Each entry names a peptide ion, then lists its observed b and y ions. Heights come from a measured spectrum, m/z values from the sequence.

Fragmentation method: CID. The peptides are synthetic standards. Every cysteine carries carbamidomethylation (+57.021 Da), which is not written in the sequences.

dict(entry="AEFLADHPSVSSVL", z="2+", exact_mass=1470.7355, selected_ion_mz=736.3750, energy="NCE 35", ms2=[
    (231.17,5,"y2"),
    (348.16,5,"b3"),
    (405.23,7,"y4"),
    (461.24,5,"b4"),
    (504.30,2,"y5"),
    (532.28,5,"b5"),
    (534.26,7,"b10²⁺"),
    (577.78,14,"b11²⁺"),
    (621.29,25,"b12²⁺"),
    (636.34,11,"y12²⁺"),
    (647.30,32,"b6"),
    (670.83,100,"b13²⁺"),
    (688.39,5,"y7"),
    (700.86,2,"y13²⁺"),
    (784.36,7,"b7"),
    (825.45,5,"y8"),
    (940.47,9,"y9"),
    (968.45,5,"b9"),
    (1011.51,18,"y10"),
    (1067.52,32,"b10"),
    (1124.59,5,"y11"),
    (1154.55,14,"b11"),
    (1241.58,25,"b12"),
    (1340.65,5,"b13")
])

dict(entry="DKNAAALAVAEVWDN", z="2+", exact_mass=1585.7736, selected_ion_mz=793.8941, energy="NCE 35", ms2=[
    (429.21,4,"b4"),
    (434.17,19,"y3"),
    (463.26,2,"b10²⁺"),
    (500.25,11,"b5"),
    (527.78,2,"b11²⁺"),
    (533.24,12,"y4"),
    (571.28,17,"b6"),
    (577.31,3,"b12²⁺"),
    (662.28,22,"y5"),
    (670.35,15,"b13²⁺"),
    (684.37,56,"b7"),
    (727.87,33,"b14²⁺"),
    (733.32,57,"y6"),
    (736.38,4,"y14²⁺"),
    (755.40,48,"b8"),
    (832.38,37,"y7"),
    (854.47,100,"b9"),
    (903.42,40,"y8"),
    (925.51,30,"b10"),
    (1016.50,21,"y9"),
    (1054.55,27,"b11"),
    (1087.54,15,"y10"),
    (1153.62,45,"b12"),
    (1158.58,5,"y11"),
    (1339.70,8,"b13"),
    (1343.66,3,"y13")
])

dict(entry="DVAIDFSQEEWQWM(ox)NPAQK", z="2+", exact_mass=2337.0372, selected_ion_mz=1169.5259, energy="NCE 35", ms2=[
    (346.21,3,"y3"),
    (399.22,1,"b4"),
    (443.26,32,"y4"),
    (514.25,4,"b5"),
    (557.30,33,"y5"),
    (602.78,3,"y9²⁺"),
    (661.32,10,"b6"),
    (704.34,25,"y6"),
    (748.35,7,"b7"),
    (839.37,8,"y13²⁺"),
    (876.41,10,"b8"),
    (890.42,100,"y7"),
    (912.90,11,"y14²⁺"),
    (970.42,23,"y15²⁺"),
    (1005.45,25,"b9"),
    (1018.48,58,"y8"),
    (1026.96,4,"y16²⁺"),
    (1062.48,25,"y17²⁺"),
    (1112.01,10,"y18²⁺"),
    (1134.49,38,"b10"),
    (1204.56,47,"y9"),
    (1320.57,31,"b11"),
    (1333.60,41,"y10"),
    (1448.63,48,"b12"),
    (1462.64,23,"y11"),
    (1590.70,12,"y12"),
    (1634.71,14,"b13"),
    (1677.73,14,"y13"),
    (1781.75,27,"b14"),
    (1824.80,13,"y14"),
    (1895.79,23,"b15"),
    (1939.83,7,"y15"),
    (1992.84,1,"b16")
])

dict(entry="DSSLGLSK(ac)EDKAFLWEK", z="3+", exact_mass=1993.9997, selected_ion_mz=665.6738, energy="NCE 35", ms2=[
    (203.07,1,"b2"),
    (290.10,2,"b3"),
    (403.18,2,"b4"),
    (460.20,2,"b5"),
    (461.26,1,"y7²⁺"),
    (462.23,2,"y3"),
    (518.78,2,"y8²⁺"),
    (537.75,1,"b10²⁺"),
    (573.29,4,"b6"),
    (575.32,3,"y4"),
    (583.30,2,"y9²⁺"),
    (601.80,2,"b11²⁺"),
    (637.32,3,"b12²⁺"),
    (710.85,2,"b13²⁺"),
    (711.87,22,"y11²⁺"),
    (722.39,5,"y5"),
    (767.39,2,"b14²⁺"),
    (768.41,14,"y12²⁺"),
    (793.42,3,"y6"),
    (796.92,100,"y13²⁺"),
    (853.46,20,"y14²⁺"),
    (860.43,1,"b15²⁺"),
    (896.98,34,"y15²⁺")
])

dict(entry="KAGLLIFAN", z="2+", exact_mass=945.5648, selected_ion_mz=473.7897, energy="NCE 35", ms2=[
    (200.14,2,"b2"),
    (204.10,7,"y2"),
    (242.17,3,"b5²⁺"),
    (351.17,52,"y3"),
    (370.24,21,"b4"),
    (372.24,8,"b7²⁺"),
    (407.76,28,"b8²⁺"),
    (464.25,30,"y4"),
    (483.33,28,"b5"),
    (577.33,9,"y5"),
    (596.41,100,"b6"),
    (743.48,29,"b7"),
    (747.44,2,"y7"),
    (814.52,67,"b8"),
    (818.48,2,"y8")
])

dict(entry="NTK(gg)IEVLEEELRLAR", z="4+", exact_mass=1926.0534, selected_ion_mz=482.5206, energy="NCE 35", ms2=[
    (175.12,1,"y1"),
    (216.10,8,"b2"),
    (229.62,2,"b3²⁺"),
    (253.16,2,"y6³⁺"),
    (258.17,2,"y4²⁺"),
    (286.16,3,"b4²⁺"),
    (296.18,1,"y7³⁺"),
    (314.72,9,"y5²⁺"),
    (339.19,4,"y8³⁺"),
    (350.68,8,"b5²⁺"),
    (359.24,3,"y3"),
    (376.88,71,"y9³⁺"),
    (379.24,7,"y6²⁺"),
    (400.22,19,"b6²⁺"),
    (409.91,42,"y10³⁺"),
    (443.76,37,"y7²⁺"),
    (452.92,9,"y11³⁺"),
    (456.76,22,"b7²⁺"),
    (458.24,14,"b3"),
    (490.62,2,"y12³⁺"),
    (508.28,100,"y8²⁺"),
    (515.34,1,"y4"),
    (521.28,5,"b8²⁺"),
    (523.61,3,"b12³⁺"),
    (564.82,93,"y9²⁺"),
    (571.32,96,"b4"),
    (584.99,3,"b14³⁺"),
    (585.80,3,"b9²⁺"),
    (605.01,8,"y14³⁺"),
    (614.36,58,"y10²⁺"),
    (628.43,2,"y5"),
    (650.32,2,"b10²⁺"),
    (678.88,19,"y11²⁺"),
    (700.36,9,"b5"),
    (735.42,3,"y12²⁺"),
    (799.43,9,"b6")
])